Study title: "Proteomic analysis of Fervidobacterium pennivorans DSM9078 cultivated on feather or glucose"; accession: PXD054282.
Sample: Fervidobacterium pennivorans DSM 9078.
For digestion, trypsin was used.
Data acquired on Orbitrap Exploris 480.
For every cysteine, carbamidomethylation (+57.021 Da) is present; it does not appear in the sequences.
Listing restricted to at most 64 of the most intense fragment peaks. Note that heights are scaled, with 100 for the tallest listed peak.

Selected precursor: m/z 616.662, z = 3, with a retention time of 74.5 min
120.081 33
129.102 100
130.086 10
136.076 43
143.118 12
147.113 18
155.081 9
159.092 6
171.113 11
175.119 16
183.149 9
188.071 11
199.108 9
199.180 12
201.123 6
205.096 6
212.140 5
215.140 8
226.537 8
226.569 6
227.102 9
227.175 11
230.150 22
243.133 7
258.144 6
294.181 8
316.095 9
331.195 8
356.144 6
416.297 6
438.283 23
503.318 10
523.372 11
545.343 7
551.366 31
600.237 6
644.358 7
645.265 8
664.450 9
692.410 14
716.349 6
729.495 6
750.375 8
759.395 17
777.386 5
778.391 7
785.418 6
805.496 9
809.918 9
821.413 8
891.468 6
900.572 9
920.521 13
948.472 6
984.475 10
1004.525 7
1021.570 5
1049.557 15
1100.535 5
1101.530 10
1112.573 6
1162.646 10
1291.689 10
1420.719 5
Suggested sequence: TKTPEELEDLFEKIR
P(correct): 0.99
Chemical formula: C82H134N20O28 | Monoisotopic mass: 1846.9676 Da | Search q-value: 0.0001 | Protein match: Ribosomal protein uS12 methylthiotransferase RimO (rimO, H9UDW7) | Taxon: Fervidobacterium pennivorans | Neutral mass: 1846.964 Da
What each peak is:
| m/z | ion |
|---|---|
| 120.081 | Imm-F |
| 175.119 | y1 |
| 212.140 | b2-H2O |
| 230.150 | b2 |
| 331.195 | b3 |
| 356.144 | int PEE |
| 416.297 | y3 |
| 545.343 | y4 |
| 692.410 | y5 |
| 759.395 | y12(2+) |
| 805.496 | y6 |
| 809.918 | y13(2+) |
| 920.521 | y7 |
| 1049.557 | y8 |
| 1162.646 | y9 |
| 1291.689 | y10 |
| 1420.719 | y11 |